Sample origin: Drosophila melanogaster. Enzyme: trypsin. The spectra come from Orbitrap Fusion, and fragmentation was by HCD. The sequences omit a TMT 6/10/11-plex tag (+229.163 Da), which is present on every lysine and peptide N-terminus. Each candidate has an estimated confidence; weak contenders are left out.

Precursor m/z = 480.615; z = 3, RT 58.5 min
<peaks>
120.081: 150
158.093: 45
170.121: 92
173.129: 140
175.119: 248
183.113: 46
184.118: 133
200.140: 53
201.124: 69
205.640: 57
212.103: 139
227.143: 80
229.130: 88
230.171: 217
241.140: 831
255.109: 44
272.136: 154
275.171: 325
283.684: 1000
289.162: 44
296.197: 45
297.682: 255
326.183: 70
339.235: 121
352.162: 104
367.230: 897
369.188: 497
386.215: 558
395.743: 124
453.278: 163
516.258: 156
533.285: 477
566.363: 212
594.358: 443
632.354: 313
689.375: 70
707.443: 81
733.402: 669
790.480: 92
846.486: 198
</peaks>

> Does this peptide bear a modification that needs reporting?
No.

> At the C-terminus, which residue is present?
Arginine (R).

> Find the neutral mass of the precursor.
That works out to 1438.823 Da: (m/z − 1.00728) × 3.

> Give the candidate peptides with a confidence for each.
HNILTVFPNR, probability 0.99

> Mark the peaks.
120.08: F immonium, 158.09: y(1)-NH3, 173.13: int. TV-CO, 175.12: y(1), 183.11: int. TV-H2O, 184.12: b(1)^2, 201.12: int. TV, 212.10: int. PN, 230.17: cleaved tag, 241.14: b(2)^2, 272.14: y(2)-NH3, 289.16: y(2), 297.68: b(3)^2, 339.24: a(1), 367.23: b(1), 369.19: y(3)-NH3, 386.22: y(3), 395.74: b(5)-H2O^2, 453.28: a(2), 516.26: y(4)-NH3, 533.29: y(4), 566.36: a(3), 594.36: b(3), 632.35: y(5), 707.44: b(4), 733.40: y(6), 790.48: b(5)-H2O, 846.49: y(7)

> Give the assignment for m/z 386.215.
m/z 386.215 = y(3); the last 3 residues (PNR), charge 1+.

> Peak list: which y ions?
y1, y2, y3, y4, y5, y6 and y7.

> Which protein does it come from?
LD41874p (Dmel\CG10237, Q9VIW5), residues 140 to 149; the same sequence is also encoded elsewhere (other genes: 1).

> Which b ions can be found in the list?
b1, b2, b3 and b4.